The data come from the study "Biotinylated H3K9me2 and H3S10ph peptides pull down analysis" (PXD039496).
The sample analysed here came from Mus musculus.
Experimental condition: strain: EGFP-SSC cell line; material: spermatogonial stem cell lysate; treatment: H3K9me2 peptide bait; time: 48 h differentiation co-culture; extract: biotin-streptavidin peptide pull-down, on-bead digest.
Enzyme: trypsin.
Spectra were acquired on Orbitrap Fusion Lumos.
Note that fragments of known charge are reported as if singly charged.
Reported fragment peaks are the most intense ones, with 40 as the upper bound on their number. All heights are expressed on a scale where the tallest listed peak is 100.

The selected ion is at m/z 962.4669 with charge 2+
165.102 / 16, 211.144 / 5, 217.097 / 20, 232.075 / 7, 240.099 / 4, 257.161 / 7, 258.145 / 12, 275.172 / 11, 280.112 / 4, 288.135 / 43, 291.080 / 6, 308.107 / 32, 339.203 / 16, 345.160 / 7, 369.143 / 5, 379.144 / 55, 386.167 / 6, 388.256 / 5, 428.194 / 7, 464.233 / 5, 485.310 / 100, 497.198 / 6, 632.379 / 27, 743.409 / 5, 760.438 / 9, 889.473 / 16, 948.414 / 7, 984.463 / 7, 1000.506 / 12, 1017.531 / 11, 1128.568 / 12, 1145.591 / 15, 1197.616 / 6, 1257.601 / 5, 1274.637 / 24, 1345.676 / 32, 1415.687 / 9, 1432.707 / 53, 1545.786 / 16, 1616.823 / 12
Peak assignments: 275.172 y2 | 388.256 y3 | 485.310 y4 | 632.379 y5 | 760.438 y6 | 889.473 y7 | 1017.531 y8 | 1145.591 y9 | 1274.637 y10 | 1345.676 y11 | 1432.707 y12 | 1545.786 y13 | 1616.823 y14 | 308.107 b2 | 379.144 b3 | 257.161 y2-H2O | 258.145 y2-NH3 | 743.409 y6-NH3 | 1000.506 y8-NH3 | 1128.568 y9-NH3 | 1257.601 y10-NH3 | 1415.687 y12-NH3 | 280.112 a2 | 211.144 int PL | 232.075 int C[Carbamidomethyl]A | 339.203 int PLQ | 345.160 int C[Carbamidomethyl]AL | 386.167 int EQQ
Peptide: FC[Carbamidomethyl]ALSAEQQEQFPLQK [firm]
Modifications: carbamidomethylation on C2 | Elemental formula: C85H130N22O27S | Precursor error: -0.2 ppm | Matched intensity: 80% | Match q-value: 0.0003 | Protein match: Inactive peptidyl-prolyl cis-trans isomerase FKBP6 (Fkbp6, Q91XW8) | Species: Mus musculus | Observed mass: 1922.919 Da | Stretches of unproven order: F1-C2, Q15-K16